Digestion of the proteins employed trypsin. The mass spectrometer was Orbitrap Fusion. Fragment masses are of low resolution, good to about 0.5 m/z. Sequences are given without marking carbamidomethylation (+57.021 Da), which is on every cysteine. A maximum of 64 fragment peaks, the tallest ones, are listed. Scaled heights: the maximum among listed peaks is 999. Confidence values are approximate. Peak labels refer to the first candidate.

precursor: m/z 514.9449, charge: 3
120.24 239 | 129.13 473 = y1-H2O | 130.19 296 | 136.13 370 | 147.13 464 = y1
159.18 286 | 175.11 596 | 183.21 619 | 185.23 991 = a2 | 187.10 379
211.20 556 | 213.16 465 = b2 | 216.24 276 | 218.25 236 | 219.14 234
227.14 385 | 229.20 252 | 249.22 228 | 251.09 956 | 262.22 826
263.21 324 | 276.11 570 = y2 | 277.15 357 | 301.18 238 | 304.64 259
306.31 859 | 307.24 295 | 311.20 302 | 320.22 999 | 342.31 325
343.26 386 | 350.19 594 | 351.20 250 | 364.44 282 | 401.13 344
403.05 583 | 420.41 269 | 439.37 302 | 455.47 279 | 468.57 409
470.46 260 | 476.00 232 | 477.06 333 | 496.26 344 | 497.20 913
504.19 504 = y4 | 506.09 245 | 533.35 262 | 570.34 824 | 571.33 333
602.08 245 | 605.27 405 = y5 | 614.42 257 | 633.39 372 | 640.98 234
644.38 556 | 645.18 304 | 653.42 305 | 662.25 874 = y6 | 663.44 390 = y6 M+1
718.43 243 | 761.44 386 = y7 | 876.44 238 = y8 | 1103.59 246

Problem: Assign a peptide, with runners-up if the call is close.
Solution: VLPIMLDVGTNNEK 99%

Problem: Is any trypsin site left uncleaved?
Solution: None.